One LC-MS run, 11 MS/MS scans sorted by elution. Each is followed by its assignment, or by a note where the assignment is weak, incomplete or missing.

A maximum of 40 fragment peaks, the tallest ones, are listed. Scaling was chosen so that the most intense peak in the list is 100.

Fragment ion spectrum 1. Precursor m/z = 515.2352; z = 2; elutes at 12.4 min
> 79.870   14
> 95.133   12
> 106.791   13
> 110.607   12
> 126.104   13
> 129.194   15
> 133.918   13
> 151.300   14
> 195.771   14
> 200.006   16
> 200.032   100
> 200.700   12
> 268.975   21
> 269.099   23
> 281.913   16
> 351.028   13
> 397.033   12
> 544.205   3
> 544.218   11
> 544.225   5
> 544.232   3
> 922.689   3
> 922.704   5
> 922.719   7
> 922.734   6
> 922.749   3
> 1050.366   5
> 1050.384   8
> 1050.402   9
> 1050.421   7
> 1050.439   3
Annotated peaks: no ion series assigned
ID: no peptide assigned

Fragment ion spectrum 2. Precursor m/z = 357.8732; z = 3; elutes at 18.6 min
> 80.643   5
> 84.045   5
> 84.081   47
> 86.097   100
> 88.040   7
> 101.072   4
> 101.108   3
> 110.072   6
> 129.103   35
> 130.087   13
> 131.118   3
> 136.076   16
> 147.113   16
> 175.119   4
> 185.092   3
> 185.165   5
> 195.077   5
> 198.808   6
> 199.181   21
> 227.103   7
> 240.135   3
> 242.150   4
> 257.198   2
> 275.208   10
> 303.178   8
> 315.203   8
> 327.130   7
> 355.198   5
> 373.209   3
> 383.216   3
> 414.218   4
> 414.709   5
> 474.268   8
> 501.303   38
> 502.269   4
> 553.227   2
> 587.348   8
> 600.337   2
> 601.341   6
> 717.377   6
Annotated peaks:
mz,ion
147.113,y(1) +K
275.208,y(2) +K
501.303,y(4) +PE
717.377,y(6) +TD
129.103,y(1)-18
130.087,y(1)-17
257.198,y(2)-18
242.150,y(4)-18^2+
414.218,y(7)-18^2+
414.709,y(7)-17^2+
199.181,a(2)
227.103,int PE
355.198,int PEK
84.045,immonium E-18
84.081,immonium K-17
86.097,immonium L/I
88.040,immonium D
101.072,immonium Q
101.108,immonium K
ID: LIQTDPEKK, 80%

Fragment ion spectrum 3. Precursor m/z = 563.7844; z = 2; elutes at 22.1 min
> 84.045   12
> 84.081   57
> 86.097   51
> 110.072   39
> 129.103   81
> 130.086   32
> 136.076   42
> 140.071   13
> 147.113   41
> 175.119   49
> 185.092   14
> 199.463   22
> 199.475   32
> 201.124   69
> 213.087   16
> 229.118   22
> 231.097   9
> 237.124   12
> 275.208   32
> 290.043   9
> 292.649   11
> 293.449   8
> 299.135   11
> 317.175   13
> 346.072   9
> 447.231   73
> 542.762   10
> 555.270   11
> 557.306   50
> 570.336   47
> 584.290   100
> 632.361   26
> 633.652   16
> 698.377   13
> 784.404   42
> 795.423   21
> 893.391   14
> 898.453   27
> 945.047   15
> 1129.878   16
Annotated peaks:
mz,ion
175.119,y(1) +R
447.231,y(4) +SQG
584.290,y(5) +H
292.649,y(5)^2+
784.404,y(7) +SL
898.453,y(8) +N
229.118,b(2) +DL
201.124,a(2)
555.270,prec-17^2+
84.045,immonium Q-17
86.097,immonium L/I
110.072,immonium H
ID: DLNSLHSQGR, 85%
Mods: none | Residues the ladder does not order: D1-L2, S4-L5, S7-G9

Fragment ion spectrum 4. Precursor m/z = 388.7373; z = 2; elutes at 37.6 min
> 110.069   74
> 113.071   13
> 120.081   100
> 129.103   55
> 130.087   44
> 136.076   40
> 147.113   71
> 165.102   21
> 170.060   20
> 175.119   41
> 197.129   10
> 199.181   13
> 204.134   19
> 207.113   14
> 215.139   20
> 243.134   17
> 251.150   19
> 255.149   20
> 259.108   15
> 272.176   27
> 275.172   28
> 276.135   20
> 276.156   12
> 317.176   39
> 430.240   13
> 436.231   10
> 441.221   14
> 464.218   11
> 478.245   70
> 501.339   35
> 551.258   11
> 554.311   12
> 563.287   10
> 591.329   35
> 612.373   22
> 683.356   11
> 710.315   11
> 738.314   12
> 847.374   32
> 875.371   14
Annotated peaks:
mz,ion
147.113,y(1) +K
204.134,y(2) +G
275.172,y(3) +A
501.339,y(5) +II
276.135,b(2) +FQ
129.103,y(1)-18
130.087,y(1)-17
612.373,y(6)-17
259.108,b(2)-17
120.081,immonium F
ID: FQIIAGK, 60%

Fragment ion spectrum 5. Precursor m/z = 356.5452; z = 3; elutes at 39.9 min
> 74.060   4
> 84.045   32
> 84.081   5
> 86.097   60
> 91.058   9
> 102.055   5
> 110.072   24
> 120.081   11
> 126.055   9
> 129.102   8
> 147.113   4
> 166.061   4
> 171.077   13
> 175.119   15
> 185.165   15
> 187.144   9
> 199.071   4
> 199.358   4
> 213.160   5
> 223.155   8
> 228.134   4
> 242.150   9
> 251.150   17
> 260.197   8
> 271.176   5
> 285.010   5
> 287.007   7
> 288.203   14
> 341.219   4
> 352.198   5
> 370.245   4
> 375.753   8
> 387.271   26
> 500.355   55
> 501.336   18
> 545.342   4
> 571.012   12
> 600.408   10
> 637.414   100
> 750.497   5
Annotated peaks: no ion series assigned
ID: none found

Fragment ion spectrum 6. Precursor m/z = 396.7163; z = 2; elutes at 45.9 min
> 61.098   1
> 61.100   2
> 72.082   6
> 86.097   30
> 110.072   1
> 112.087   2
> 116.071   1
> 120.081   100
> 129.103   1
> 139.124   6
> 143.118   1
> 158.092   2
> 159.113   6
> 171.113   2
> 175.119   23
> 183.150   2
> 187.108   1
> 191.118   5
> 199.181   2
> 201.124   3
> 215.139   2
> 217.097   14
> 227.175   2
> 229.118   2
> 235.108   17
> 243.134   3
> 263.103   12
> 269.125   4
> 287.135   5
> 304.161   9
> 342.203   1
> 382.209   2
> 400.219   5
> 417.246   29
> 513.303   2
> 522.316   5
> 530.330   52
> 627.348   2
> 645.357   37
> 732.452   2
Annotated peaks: no ion series assigned
ID: unassigned

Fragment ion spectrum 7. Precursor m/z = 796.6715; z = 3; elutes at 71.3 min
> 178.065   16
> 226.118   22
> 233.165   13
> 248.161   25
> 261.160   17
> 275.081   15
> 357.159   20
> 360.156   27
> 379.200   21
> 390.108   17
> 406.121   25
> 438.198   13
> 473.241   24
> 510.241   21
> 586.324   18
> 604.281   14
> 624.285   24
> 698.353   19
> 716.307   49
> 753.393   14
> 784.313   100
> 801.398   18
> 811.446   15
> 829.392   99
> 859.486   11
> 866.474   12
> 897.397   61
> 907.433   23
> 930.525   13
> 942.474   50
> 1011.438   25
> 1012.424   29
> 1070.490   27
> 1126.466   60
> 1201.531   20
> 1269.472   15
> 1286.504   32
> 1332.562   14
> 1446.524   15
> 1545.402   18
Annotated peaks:
mz,ion
248.161,y(2) +TK
379.200,y(3) +M
829.392,y(7)
1286.504,b(11)
1269.472,b(11)-17
ID: ALEM[Oxidation]GC[Carbamidomethyl]DIENHSWTHPDMTK, 35%

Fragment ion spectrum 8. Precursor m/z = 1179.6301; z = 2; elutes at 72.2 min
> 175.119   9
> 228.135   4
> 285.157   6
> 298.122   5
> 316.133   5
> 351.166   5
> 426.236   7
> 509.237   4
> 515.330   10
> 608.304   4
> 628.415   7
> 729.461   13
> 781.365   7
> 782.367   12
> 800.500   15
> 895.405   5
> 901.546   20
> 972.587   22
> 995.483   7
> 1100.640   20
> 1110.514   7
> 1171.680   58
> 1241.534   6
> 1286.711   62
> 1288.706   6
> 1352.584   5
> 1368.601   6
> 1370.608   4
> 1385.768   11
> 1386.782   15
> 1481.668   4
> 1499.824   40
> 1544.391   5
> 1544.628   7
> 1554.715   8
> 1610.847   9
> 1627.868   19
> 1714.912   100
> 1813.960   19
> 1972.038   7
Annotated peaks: no ion series assigned
ID: none found

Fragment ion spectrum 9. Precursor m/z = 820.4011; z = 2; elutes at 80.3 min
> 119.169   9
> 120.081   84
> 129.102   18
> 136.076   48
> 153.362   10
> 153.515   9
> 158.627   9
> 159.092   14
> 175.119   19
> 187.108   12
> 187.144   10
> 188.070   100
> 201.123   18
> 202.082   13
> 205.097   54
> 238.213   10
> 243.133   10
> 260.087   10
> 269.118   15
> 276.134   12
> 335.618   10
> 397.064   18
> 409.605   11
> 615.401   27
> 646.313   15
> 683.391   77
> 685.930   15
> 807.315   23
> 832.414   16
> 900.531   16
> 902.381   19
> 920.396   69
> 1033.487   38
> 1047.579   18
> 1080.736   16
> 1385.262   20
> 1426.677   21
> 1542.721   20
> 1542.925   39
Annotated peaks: no ion series assigned
ID: no confident match

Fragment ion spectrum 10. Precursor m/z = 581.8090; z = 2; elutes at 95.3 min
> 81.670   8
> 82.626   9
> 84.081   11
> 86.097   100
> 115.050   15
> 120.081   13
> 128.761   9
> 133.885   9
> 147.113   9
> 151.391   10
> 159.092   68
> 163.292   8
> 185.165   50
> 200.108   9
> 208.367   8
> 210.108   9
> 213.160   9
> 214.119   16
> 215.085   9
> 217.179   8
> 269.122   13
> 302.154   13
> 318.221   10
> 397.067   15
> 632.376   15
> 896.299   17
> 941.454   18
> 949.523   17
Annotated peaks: no ion series assigned
ID: unknown

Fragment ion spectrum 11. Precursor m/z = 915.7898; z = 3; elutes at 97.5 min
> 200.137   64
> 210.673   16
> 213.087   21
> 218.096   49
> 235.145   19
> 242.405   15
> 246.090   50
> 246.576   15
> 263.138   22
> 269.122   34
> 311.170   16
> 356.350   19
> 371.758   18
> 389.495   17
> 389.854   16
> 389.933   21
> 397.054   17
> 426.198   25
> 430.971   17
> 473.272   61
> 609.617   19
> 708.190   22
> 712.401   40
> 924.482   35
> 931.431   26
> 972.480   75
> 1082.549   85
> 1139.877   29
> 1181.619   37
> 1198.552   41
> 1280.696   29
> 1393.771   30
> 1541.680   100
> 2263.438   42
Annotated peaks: no ion series assigned
ID: unidentified

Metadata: Cleavage enzyme: trypsin. MS instrument: Q Exactive.